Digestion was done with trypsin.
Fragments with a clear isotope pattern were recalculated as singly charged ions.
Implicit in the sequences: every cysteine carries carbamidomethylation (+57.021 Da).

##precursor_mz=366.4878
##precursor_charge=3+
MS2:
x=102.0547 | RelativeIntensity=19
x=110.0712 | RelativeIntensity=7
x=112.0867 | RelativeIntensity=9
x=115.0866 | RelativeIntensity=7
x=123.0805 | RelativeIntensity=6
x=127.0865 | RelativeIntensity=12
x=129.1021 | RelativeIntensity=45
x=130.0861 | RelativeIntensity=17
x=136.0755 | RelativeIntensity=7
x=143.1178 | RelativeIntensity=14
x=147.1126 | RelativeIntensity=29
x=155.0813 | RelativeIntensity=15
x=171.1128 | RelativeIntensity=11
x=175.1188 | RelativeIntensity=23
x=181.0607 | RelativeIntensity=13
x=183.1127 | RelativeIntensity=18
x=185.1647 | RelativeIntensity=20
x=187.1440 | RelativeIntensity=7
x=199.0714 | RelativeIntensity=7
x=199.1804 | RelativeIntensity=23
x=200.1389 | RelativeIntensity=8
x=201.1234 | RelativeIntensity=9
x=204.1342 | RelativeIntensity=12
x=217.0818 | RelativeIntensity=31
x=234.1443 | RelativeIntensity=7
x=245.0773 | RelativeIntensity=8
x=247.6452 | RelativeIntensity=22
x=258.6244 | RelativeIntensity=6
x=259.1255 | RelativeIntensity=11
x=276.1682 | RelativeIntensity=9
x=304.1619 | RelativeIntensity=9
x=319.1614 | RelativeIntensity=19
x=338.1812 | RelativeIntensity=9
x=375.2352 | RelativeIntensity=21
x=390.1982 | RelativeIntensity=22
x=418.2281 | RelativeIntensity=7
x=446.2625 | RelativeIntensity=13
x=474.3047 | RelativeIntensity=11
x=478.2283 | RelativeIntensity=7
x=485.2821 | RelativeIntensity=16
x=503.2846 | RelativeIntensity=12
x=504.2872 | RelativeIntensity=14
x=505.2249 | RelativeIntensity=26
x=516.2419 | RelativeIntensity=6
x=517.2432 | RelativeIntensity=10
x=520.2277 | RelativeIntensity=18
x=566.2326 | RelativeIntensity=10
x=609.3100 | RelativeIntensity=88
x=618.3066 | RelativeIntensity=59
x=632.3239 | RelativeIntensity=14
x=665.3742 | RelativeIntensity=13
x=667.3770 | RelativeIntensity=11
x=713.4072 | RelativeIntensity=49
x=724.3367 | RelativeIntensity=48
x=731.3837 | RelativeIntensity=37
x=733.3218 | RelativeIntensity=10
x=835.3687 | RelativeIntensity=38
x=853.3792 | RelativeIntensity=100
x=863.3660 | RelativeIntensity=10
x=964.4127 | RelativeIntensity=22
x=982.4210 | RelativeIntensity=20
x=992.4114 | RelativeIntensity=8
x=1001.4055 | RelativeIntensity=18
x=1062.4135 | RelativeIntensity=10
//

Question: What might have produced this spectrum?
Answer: DEEDDRYR [99%]

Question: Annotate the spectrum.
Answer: 853.3792 -> y6; 609.3100 -> y4; 724.3367 -> y5; 835.3687 -> y6-18; 217.0818 -> a2; 175.1188 -> y1; 247.6452 -> y3^2+; 964.4127 -> y7-18; 982.4210 -> y7; 102.0547 -> imm. E; 112.0867 -> imm. R-17; 338.1812 -> y2; 245.0773 -> b2; 136.0755 -> imm. Y